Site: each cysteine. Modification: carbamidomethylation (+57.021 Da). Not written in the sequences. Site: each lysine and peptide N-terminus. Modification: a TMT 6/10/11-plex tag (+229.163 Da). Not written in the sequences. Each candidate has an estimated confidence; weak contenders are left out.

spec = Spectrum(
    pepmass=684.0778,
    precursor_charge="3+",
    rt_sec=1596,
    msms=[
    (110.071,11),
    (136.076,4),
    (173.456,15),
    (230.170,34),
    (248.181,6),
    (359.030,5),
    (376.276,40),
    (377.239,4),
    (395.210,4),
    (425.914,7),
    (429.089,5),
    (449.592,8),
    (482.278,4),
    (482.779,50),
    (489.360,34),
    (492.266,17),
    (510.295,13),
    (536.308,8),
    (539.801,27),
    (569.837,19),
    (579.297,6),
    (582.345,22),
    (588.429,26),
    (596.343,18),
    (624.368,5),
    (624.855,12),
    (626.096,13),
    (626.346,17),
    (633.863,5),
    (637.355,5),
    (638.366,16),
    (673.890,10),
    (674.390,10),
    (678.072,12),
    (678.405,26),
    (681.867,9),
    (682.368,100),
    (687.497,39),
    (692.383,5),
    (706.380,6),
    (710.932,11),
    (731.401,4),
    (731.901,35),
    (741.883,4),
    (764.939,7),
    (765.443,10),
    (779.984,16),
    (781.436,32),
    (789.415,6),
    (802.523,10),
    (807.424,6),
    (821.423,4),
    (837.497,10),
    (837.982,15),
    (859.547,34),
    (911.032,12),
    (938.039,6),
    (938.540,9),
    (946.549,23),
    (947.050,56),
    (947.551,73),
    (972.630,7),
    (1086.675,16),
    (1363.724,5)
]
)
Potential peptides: {"FDKDNIGDVVIK": "99%"}
Modifications: only the fixed ones; Molecular formula: C85[13C]12H159N18[15N]3O26; Error: +1.8 ppm; Matched intensity: 59%; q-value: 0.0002; Protein: Dynein axonemal heavy chain 1 (DNAH1, Q9P2D7); Observed mass: 2049.212 Da; Residues whose order the peaks leave open: K3-D4
Interpreted peaks:
230.17: cleaved tag
376.28: y1
377.24: b1
482.78: b4++
489.36: y2
492.27: b2
539.80: b5++
588.43: y3
596.34: b6++
624.86: b7++
678.07: parent-H2O+++
678.41: parent-NH3+++
682.37: b8++
687.50: y4
731.90: b9++
779.98: y10++
781.44: b10++
802.52: y5
837.50: y11++
837.98: b11++
859.55: y6
946.55: b4-H2O
972.63: y7
1086.68: y8
1363.72: b8

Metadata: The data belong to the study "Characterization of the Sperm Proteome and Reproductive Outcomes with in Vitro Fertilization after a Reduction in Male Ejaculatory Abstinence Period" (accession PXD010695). Source species: Homo sapiens. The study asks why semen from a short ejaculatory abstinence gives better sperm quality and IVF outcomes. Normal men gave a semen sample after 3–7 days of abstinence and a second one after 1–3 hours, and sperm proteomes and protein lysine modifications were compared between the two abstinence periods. Conditions of this sample: material: sperm from semen; clinical group: normal. The protease used was trypsin. The instrument in this experiment was Orbitrap Fusion; ions were fragmented by HCD.